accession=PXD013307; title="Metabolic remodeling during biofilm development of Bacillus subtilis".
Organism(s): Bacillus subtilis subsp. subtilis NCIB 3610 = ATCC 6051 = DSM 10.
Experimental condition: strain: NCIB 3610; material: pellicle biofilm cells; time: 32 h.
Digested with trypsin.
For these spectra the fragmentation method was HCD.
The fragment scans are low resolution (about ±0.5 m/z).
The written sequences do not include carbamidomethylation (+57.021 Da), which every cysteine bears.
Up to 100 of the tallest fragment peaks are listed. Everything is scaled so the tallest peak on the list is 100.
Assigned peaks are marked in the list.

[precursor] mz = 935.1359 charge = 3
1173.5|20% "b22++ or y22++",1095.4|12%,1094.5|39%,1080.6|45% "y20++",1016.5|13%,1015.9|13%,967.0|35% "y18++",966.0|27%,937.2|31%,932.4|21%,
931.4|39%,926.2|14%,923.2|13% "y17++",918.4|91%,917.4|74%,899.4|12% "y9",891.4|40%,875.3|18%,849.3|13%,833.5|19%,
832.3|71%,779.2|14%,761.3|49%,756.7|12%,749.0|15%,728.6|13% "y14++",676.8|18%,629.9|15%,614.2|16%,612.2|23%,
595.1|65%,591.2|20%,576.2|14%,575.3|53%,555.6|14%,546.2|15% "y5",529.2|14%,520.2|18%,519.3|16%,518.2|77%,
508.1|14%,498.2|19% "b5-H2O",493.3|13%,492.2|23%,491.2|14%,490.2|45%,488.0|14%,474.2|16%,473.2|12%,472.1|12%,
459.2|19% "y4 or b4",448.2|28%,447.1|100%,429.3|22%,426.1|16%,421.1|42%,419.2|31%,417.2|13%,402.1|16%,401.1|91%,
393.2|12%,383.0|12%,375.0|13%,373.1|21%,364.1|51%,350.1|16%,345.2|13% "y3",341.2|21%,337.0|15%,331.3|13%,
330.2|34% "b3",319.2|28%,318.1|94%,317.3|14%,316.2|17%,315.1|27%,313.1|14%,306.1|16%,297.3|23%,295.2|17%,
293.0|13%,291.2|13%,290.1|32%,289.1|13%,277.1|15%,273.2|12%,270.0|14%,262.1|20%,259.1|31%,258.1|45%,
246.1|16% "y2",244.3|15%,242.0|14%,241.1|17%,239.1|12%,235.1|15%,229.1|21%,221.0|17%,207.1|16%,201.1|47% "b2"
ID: SLEEGQEVSFEIVEGN[Deamidated]RGPQASNVVK, probability 25%; else SLEEGQEVSFEIVEGNRGPQASNVVK at M+1, probability 10%
Measured neutral mass: 2802.386 Da